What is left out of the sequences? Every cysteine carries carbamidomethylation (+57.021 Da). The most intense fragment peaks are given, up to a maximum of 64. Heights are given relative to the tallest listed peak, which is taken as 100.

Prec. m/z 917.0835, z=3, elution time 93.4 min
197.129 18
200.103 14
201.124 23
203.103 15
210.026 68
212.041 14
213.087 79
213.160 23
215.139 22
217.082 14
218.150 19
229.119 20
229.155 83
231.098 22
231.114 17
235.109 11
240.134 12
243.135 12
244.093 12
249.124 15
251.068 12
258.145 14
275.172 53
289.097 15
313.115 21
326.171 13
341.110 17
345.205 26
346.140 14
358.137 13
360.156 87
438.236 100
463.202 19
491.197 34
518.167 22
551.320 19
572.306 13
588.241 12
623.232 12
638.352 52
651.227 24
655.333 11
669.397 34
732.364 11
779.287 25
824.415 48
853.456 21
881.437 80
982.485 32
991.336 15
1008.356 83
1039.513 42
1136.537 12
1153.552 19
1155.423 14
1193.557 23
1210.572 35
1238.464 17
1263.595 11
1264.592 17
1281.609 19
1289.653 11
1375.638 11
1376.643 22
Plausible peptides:
1. VIPDFMCQGGDFTAGNGTGGESIYGAK, 0.99
Mods: only the fixed ones
Backbone bonds with an ion: 14 of 26
Observed mass: 2748.229 Da
Order taken from the database: V1-I2, P3-F5, M6-T13, G20-E21, A26-K27
Ions assigned:
- y4, 438.236
- int. PDF, 360.156
- y9, 881.437
- y3, 275.172
- y6, 638.352
- y8, 824.415
- y11, 1039.513
- y13, 1210.572
- int. PDFM, 491.197
- y10, 982.485
- int. PDFMCQ, 779.287
- int. PDFMC, 651.227
- b2, 213.160
- y2-NH3, 201.124
- y2, 218.150
- y12, 1153.552
- y5, 551.320
- y14, 1281.609
- y14-NH3, 1264.592
- y3-NH3, 258.145
- b5, 572.306
- int. QGGD, 358.137
- int. IPD, 326.171
- int. GGE, 244.093
- y14-H2O, 1263.595

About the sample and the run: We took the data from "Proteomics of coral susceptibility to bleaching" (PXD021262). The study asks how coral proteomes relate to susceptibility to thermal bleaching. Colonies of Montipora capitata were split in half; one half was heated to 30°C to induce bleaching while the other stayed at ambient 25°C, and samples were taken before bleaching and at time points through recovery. Sample details: organism: Montipora capitata; material: coral tissue and skeletal matrix. Proteins were digested with trypsin. MS2 spectra: HCD, acquired on Q Exactive.